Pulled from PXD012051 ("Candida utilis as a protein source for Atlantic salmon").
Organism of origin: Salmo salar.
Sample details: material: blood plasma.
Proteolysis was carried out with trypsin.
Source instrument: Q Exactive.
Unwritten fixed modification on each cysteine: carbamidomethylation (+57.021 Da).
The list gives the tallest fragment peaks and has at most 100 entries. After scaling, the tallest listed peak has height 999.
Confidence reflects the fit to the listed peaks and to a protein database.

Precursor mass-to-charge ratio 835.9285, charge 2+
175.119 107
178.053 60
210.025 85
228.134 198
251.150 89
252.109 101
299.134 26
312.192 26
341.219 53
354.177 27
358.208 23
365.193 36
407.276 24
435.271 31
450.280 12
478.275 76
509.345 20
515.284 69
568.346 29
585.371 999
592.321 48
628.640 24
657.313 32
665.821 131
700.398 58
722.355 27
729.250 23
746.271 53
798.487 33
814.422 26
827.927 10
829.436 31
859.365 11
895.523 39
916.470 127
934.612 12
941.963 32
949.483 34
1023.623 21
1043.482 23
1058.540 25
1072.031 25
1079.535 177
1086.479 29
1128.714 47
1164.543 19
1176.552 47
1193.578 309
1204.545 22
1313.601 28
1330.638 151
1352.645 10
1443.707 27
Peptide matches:
1. [Carbamyl]-AILHNYSEDPITVR (confidence 85%)
Theoretical neutral mass: 1669.8424 Da
Mass error: +0.0 ppm
Bonds covered: 9 of 13
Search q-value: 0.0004
Residues whose order the peaks leave open: A1-I2, P10-V13
Annotated peaks: y(1) = 175.119, y(5) = 585.371, y(6) = 700.398, y(7) = 829.436, y(8) = 916.470, y(9) = 1079.535, y(10) = 1193.578, y(11) = 1330.638, y(11) 2+ = 665.821, y(12) = 1443.707, y(12) 2+ = 722.355, b(2) = 228.134, b(3) = 341.219, b(4) = 478.275, b(5) = 592.321, b(9) = 1086.479, y(3)-NH3 = 358.208, y(5)-NH3 = 568.346, y(10)-NH3 = 1176.552, y(11)-NH3 = 1313.601, y(11)-NH3 2+ = 657.313, a(4) = 450.280, int LH = 251.150, int HN = 252.109, int PIT = 312.192, int LHN = 365.193